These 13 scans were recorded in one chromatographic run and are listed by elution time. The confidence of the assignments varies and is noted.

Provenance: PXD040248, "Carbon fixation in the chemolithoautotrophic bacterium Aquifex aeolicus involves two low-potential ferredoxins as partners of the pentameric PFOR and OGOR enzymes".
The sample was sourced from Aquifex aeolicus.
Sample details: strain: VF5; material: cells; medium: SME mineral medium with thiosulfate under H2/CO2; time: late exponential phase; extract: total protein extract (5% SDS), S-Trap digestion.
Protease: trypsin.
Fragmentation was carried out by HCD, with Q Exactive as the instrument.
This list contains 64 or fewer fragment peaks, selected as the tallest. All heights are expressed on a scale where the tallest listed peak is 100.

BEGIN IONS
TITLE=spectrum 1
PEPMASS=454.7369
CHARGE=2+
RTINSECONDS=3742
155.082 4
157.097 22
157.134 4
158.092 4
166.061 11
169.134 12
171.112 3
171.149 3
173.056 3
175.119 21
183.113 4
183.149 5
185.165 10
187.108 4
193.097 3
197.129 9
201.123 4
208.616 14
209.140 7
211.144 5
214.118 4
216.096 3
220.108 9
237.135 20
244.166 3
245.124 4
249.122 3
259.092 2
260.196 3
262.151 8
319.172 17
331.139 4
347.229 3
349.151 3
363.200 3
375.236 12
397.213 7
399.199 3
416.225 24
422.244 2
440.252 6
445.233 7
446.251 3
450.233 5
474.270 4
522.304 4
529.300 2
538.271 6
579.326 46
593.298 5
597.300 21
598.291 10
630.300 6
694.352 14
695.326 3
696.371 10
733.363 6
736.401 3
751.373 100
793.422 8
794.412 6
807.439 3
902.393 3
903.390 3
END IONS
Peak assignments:
y1	175.12
y2	262.15
y3	375.24
y4	522.30
y5	579.33
y6	694.35
y7	751.37
b2	157.10
b3	214.12
y1-17	158.09
y2-17	245.12
parent-18^2	445.23
internal-GD	173.06
internal-IS-18	183.11
internal-IS	201.12
Proposed peptide: GVGDGFISR at M+1
Chance of being right: 99%
PTMs: none
From protein: Bifunctional IPC transferase and DIPP synthase (spsI, O67379)
Measured neutral mass: 907.459 Da (M+1 peak)

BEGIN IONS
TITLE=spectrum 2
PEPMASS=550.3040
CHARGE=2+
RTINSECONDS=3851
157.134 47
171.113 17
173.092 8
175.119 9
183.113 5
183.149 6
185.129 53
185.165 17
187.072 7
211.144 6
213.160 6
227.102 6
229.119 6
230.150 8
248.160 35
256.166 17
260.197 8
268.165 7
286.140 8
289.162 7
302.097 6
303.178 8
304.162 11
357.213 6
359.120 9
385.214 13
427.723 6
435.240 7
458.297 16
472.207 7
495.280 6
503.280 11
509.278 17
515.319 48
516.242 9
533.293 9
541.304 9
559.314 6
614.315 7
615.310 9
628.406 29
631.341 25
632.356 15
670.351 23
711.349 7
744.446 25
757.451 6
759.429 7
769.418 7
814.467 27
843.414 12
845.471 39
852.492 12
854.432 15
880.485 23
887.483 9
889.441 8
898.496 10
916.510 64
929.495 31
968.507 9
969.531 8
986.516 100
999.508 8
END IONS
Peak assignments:
y2	248.16
y4	458.30
y5	515.32
y6	628.41
y7	757.45
y8	814.47
y9	929.50
y10	986.52
b2	171.11
b3	286.14
b5	472.21
y2-18	230.15
y10-18	968.51
parent-18^2	541.30
internal-IGP	268.17
internal-N[Deamidated]GE	302.10
internal-GN[Deamidated]GE	359.12
Proposed peptide: IGN[Deamidated]GEIGPITK
Chance of being right: 99%
PTMs: deamidation on N3
From protein: Probable branched-chain-amino-acid aminotransferase (ilvE, O67733)
Measured neutral mass: 1098.593 Da

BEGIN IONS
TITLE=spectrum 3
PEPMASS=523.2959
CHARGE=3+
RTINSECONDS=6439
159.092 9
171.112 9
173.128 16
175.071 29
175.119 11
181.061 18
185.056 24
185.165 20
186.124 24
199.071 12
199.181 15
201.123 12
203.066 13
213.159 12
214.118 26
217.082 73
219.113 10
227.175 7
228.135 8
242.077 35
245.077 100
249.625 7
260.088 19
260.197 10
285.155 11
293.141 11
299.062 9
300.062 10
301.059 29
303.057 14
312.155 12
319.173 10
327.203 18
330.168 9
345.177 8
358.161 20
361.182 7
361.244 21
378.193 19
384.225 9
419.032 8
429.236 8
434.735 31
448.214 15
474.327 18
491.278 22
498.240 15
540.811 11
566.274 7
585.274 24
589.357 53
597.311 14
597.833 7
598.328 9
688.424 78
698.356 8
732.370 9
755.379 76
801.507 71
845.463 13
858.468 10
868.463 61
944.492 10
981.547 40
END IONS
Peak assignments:
y1	175.12
y3	361.18
y4	498.24
y4^2	249.63
y5	597.31
y7^2	429.24
y8	944.49
b8	858.47
Proposed peptide: KPVDALSFIVHADR
Chance of being right: 55%
Measured neutral mass: 1566.866 Da

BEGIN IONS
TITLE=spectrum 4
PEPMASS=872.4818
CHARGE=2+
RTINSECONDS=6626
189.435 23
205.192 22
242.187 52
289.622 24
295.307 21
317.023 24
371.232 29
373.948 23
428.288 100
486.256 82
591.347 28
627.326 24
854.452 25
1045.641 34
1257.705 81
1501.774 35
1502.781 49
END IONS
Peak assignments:
y4	428.29
y5	591.35
y9	1045.64
y11	1257.71
y13	1501.77
b2	242.19
b3	371.23
b4	486.26
y13 isotope	1502.78
Proposed peptide: LKEDPDVEIIYPAIK at M+1
Chance of being right: 90%
PTMs: none
From protein: GGDEF domain-containing protein (aq_387, O66708)
Measured neutral mass: 1742.949 Da (M+1 peak)

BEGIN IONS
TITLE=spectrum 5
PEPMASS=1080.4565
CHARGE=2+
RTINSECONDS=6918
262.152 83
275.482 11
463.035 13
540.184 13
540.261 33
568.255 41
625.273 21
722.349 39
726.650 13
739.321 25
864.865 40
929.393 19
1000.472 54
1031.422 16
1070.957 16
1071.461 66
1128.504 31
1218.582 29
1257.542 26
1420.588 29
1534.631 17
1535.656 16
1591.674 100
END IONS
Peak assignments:
y2	262.15
y6	722.35
y9	1071.46
y10	1128.50
y11	1257.54
y12	1420.59
y13	1534.63
y14	1591.67
y15^2	864.87
y16^2	929.39
b5	568.26
b6	625.27
b7	739.32
b9	1031.42
a5	540.26
parent-18^2	1070.96
Proposed peptide: GMIEHGNYEGAYDMLTDSR at M+1
Chance of being right: 90%
PTMs: none
From protein: Uncharacterized protein aq_2175 (aq_2175, O67924)
Measured neutral mass: 2158.898 Da (M+1 peak)

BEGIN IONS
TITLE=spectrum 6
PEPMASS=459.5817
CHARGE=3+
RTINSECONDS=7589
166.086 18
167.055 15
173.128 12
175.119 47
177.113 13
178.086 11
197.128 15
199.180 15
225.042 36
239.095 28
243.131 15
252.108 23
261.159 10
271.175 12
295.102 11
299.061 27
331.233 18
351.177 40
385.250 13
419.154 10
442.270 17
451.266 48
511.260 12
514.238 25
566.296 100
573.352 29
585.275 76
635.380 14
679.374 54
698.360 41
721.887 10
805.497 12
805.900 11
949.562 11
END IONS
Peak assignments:
y1	175.12
y3	451.27
y4	566.30
y5	679.37
b2	252.11
b3	351.18
b4	514.24
b5	585.28
b6	698.36
y2-17	271.18
Proposed peptide: NHVYALLDYLR
Chance of being right: 99%
PTMs: none
From protein: Uncharacterized protein aq_271 (aq_271, O66628)
Measured neutral mass: 1375.723 Da

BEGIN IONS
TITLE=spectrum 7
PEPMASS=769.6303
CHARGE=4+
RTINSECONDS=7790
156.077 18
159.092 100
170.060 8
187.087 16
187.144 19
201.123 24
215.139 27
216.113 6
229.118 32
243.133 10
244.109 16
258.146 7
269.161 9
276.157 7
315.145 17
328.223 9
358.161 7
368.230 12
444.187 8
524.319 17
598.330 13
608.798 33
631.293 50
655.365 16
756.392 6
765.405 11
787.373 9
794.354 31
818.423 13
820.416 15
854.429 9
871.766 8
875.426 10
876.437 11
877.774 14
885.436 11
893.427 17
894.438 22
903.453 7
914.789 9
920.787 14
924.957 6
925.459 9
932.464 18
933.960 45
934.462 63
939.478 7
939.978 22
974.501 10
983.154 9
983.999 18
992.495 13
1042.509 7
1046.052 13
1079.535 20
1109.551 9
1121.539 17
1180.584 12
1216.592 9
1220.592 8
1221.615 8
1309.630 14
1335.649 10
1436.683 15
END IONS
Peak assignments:
y2	276.16
y5	631.29
y6	794.35
y7	893.43
y8	992.50
y9	1121.54
y10	1220.59
y11	1335.65
y12	1436.68
y13^2	787.37
y15^2	885.44
y16^2	933.96
y21^3	820.42
y23^3	877.77
y24^3	920.79
b3	315.15
b4	444.19
y2-18	258.15
y7-18	875.43
y15-18^2	876.44
y16-18^2	924.96
y16-17^2	925.46
y21-17^2	1221.62
internal-VE-28	201.12
internal-GW-28	216.11
internal-VE	229.12
internal-GW	244.11
W immonium	159.09
y7 isotope	894.44
y16^2 isotope	934.46
Proposed peptide: AGWEATGWHIVPPVHTDVEVVYPEEEK at M+1
Chance of being right: 99%
PTMs: none
From protein: Uncharacterized protein aq_1545 (aq_1545, O67499)
Measured neutral mass: 3074.492 Da (M+1 peak)

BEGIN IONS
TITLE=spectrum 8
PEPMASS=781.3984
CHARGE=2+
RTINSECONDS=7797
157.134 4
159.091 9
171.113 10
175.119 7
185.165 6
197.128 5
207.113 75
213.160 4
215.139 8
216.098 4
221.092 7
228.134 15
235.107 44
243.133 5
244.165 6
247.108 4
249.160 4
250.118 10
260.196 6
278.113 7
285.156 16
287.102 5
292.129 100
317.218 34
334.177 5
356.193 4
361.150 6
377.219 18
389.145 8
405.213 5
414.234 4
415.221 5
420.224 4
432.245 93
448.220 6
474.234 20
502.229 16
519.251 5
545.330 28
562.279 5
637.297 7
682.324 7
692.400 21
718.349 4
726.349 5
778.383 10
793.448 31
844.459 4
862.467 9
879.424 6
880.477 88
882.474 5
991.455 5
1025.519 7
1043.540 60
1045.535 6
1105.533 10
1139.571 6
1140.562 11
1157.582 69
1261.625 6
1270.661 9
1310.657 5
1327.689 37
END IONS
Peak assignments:
y2	260.20
y3	317.22
y4	432.25
y5	545.33
y6	692.40
y7	793.45
y8	880.48
y9	1043.54
y10	1157.58
y11	1270.66
y12	1327.69
b2	235.11
b3	292.13
b4	405.21
b5	519.25
b6	682.32
y4-18	414.23
y4-17	415.22
y8-18	862.47
y10-18	1139.57
y10-17	1140.56
y12-17	1310.66
b5-17	502.23
a2	207.11
a4	377.22
internal-GL	171.11
internal-YG	221.09
internal-LN	228.13
internal-NY-28	250.12
internal-NY	278.11
internal-GLN	285.16
internal-YGL	334.18
internal-YGLN	448.22
Proposed peptide: AYGLNYSTFIN[Deamidated]GLK
Chance of being right: 99%
PTMs: deamidation on N11
From protein: Large ribosomal subunit protein bL20 (rplT, O67086)
Measured neutral mass: 1560.782 Da

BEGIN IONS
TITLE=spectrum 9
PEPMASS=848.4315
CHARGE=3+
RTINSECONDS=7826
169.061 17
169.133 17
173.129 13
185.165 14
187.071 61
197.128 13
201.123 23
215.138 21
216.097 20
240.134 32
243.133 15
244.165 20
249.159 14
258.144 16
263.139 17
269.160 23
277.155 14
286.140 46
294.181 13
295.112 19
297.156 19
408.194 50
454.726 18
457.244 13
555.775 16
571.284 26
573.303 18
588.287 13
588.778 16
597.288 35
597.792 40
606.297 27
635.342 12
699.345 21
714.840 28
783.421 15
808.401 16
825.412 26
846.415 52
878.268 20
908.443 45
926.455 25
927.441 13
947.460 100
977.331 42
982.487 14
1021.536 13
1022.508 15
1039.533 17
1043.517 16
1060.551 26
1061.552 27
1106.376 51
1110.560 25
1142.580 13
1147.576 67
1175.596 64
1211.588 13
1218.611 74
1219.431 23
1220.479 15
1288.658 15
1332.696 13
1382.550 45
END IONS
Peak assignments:
y2	294.18
y3	457.24
y4	571.28
y5	699.35
y6	846.42
y7	947.46
y8	1060.55
y9	1147.58
y10	1218.61
b2	187.07
b3	286.14
b9	982.49
b10^2	555.78
b11	1211.59
b11^2	606.30
b19^2	1043.52
y2-17	277.16
y17-17^2	1022.51
b2-18	169.06
b11-18^2	597.29
b11-17^2	597.79
a3	258.14
internal-VP-28	169.13
internal-SI-28	173.13
internal-VP	197.13
internal-SI	201.12
internal-TL	215.14
y8 isotope	1061.55
Proposed peptide: EGVPVKEENQTLASITFQNYFK at M+1
Chance of being right: 99%
PTMs: none
From protein: Protein translocase subunit SecA (secA, O67718)
Measured neutral mass: 2542.273 Da (M+1 peak)

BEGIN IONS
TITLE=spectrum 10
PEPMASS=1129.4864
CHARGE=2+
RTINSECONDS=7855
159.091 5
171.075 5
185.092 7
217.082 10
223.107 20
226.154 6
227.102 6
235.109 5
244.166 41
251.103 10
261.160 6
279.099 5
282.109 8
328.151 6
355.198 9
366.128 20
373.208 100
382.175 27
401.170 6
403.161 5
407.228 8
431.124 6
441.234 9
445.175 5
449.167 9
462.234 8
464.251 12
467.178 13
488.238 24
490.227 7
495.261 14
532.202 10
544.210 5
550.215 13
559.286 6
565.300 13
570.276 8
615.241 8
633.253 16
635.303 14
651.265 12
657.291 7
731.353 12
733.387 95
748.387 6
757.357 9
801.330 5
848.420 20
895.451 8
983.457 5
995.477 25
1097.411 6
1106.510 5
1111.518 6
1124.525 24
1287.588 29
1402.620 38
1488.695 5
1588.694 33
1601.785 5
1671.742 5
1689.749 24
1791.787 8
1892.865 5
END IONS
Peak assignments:
y2	244.17
y3	407.23
y4	464.25
y5	565.30
y7	733.39
y8	848.42
y9	995.48
y10	1124.53
y11	1287.59
y12	1402.62
y13	1588.69
y14	1689.75
b2	251.10
b3	366.13
b4	467.18
y2-18	226.15
y10-18	1106.51
y14-18	1671.74
b4-18	449.17
b5-18	550.22
b6-18	651.27
a2	223.11
internal-DT	217.08
internal-YD	279.10
internal-TWD	403.16
internal-TTTW	490.23
W immonium	159.09
Proposed peptide: SYDTTTWDYEFDPATGYPK at M+1
Chance of being right: 99%
PTMs: none
From protein: Formate dehydrogenase alpha subunit (fdoG, O67146)
Measured neutral mass: 2256.958 Da (M+1 peak)

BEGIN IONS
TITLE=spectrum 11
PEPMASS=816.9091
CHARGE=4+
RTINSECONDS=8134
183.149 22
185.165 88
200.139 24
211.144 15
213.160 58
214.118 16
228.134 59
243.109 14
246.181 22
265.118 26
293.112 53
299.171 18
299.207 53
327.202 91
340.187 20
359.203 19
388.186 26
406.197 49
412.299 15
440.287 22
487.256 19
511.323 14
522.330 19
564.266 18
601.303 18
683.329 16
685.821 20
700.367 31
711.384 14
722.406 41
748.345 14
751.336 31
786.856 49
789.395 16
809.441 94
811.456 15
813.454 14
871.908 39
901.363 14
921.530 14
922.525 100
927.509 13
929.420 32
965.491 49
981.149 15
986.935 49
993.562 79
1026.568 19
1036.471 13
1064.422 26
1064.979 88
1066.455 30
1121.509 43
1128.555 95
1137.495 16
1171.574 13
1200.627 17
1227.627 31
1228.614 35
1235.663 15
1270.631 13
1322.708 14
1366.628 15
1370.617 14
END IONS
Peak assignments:
y2	246.18
y4	522.33
y6	722.41
y7	809.44
y8	922.53
y9	993.56
y11	1235.66
b2	213.16
b3	327.20
b4	440.29
b5	511.32
a2	185.17
a3	299.21
internal-AAA	214.12
internal-NLA	299.17
internal-EYI-18	388.19
internal-EYI	406.20
Proposed peptide: LVNLAAAEGHPASVMDMSFSNQALSAEYIVK at M+1
Chance of being right: 90%
PTMs: none
From protein: Adenosylhomocysteinase (ahcY, O67240)
Measured neutral mass: 3263.607 Da (M+1 peak)

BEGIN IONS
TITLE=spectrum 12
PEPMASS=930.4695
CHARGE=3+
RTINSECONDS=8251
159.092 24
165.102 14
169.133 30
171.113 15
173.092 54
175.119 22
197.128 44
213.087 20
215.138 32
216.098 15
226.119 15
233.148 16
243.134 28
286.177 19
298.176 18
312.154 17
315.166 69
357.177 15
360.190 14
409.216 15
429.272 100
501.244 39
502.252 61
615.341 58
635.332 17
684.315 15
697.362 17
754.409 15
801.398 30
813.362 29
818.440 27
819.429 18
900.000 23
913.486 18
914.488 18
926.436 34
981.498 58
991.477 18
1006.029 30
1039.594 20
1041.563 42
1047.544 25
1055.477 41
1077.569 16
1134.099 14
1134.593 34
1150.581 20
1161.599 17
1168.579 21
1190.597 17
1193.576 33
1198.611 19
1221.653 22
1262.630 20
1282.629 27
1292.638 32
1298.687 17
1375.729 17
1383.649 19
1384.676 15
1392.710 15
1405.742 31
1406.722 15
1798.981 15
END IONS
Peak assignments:
y1	175.12
y3	409.22
y5	684.32
y6	813.36
y7	926.44
y8	1055.48
y9	1168.58
y10	1282.63
y11	1383.65
b3	315.17
b8	818.44
b9	981.50
b11	1193.58
b12	1292.64
b13	1405.74
b21^2	1190.60
y8-64	991.48
b8-17	801.40
internal-PDV	312.15
internal-NLE	357.18
Proposed peptide: KGELGYGIYPDVITNLELEQM[Oxidation]FSR at M+1
Chance of being right: 99%
PTMs: oxidation on M21
From protein: Heterodisulfide reductase subunit A (hdrA, O66715)
Measured neutral mass: 2788.387 Da (M+1 peak)

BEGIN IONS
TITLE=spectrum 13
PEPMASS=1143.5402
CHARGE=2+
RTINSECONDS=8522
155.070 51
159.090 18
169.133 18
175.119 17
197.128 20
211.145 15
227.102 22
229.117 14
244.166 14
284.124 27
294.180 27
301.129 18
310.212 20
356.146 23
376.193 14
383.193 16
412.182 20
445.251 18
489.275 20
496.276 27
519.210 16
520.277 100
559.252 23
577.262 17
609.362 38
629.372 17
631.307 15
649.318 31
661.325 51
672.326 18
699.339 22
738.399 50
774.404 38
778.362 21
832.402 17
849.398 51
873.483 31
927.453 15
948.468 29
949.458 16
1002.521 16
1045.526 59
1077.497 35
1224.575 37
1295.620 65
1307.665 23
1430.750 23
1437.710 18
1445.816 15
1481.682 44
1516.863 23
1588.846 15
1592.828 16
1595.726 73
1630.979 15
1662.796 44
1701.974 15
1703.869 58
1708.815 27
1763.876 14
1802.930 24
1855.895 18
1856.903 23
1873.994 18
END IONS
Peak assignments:
y2	294.18
y4	520.28
y5	649.32
y6	778.36
y7	849.40
y8	948.47
y9	1077.50
y10	1224.58
y11	1295.62
y12	1481.68
y13	1595.73
y14	1708.82
y15	1855.90
b6	577.26
y5-18	631.31
b3-18	284.12
b5-18	412.18
b6-18	559.25
b7-18	672.33
internal-EEP	356.15
W immonium	159.09
y15 isotope	1856.90
Proposed peptide: ATEGAFINWAFEVAEEPEFK at M+1
Chance of being right: 99%
PTMs: none
From protein: Isocitrate dehydrogenase [NADP] (icd, O67480)
Measured neutral mass: 2285.066 Da (M+1 peak)